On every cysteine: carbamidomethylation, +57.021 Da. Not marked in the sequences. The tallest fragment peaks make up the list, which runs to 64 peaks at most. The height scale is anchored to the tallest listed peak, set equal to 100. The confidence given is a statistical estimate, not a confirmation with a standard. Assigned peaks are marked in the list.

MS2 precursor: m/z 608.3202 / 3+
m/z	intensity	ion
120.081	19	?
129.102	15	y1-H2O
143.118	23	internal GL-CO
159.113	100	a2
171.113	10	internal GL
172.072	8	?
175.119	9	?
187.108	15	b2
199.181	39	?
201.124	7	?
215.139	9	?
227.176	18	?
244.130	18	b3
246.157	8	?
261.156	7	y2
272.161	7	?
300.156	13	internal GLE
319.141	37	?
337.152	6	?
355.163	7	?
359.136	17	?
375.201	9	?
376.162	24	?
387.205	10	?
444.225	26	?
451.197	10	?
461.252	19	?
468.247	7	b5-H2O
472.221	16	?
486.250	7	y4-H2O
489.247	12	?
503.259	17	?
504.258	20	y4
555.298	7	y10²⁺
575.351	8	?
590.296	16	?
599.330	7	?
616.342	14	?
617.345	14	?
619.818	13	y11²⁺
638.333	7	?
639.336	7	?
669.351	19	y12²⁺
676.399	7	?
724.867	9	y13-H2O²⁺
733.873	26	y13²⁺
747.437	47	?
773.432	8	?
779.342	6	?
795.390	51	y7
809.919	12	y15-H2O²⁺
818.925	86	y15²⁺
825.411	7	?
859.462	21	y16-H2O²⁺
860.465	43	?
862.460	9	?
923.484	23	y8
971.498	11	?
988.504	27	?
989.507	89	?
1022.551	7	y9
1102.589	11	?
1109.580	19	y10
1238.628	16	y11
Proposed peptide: SVGLEVESVKPGHGWNK
How sure: 99%
Modified residues: none
Formula: C81H127N23O25
Precursor mass error: +0.8 ppm
Bond coverage: 11 of 16
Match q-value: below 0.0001
Observed mass: 1821.939 Da
Order not fixed by the main ion series: S1-V2, P11-H13, G14-W15, N16-K17

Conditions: Sample source (organism): Lathyrus oleraceus. Pea chloroplasts were lysed, and membranes were separated on discontinuous then continuous sucrose gradients. Fractions were TCA-precipitated, gel-loaded and digested in-gel with trypsin. Peptides were run by nano-LC-MS/MS on a CSH C18 column with an Orbitrap Eclipse and searched with Mascot. Recorded for this sample: material: chloroplast membrane fraction; extract: sucrose gradient membrane fraction, in-gel tryptic digest. Proteolysis was carried out with trypsin. The experiment used Orbitrap Eclipse as its mass spectrometer.